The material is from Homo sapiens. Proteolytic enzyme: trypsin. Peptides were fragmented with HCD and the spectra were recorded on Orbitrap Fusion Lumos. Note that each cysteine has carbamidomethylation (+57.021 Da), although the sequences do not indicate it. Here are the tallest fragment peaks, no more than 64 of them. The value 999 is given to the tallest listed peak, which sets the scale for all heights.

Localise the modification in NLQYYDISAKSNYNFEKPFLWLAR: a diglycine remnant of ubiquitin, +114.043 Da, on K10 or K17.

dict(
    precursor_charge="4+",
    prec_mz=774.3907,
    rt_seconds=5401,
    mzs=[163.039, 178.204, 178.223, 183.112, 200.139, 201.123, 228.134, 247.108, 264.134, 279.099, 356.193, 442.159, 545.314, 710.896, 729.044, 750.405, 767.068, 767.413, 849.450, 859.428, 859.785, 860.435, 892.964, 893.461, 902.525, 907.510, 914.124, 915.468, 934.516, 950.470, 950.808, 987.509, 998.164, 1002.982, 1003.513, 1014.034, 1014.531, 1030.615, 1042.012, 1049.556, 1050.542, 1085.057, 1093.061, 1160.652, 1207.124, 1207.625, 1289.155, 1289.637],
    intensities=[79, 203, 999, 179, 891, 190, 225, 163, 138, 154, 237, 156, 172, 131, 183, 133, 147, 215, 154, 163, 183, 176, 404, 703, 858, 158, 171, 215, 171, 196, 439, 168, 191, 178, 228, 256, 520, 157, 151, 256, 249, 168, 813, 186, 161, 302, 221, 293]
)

K10 accounts for y14^2 at 892.964 and y8 at 1030.615, which K17 cannot do. Site: K10. Peptide: NLQYYDISAK[GG]SNYNFEKPFLWLAR.

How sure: 99%
Fragment ions: 183.11 = IS-H2O internal, 200.14 = a2, 201.12 = IS internal, 228.13 = b2, 279.10 = YD internal, 356.19 = b3, 442.16 = YYD internal, 545.31 = y4, 710.90 = y11^2, 729.04 = y17^3, 849.45 = y13^2, 859.43 = y20^3, 892.96 = y14^2, 893.46 = y14^2 13C, 902.53 = y7, 950.47 = b22^3, 950.81 = b22^3 13C, 1014.03 = y15^2, 1014.53 = y15^2 13C, 1030.62 = y8, 1049.56 = y16^2, 1093.06 = y17^2, 1207.12 = y19^2, 1207.63 = y19^2 13C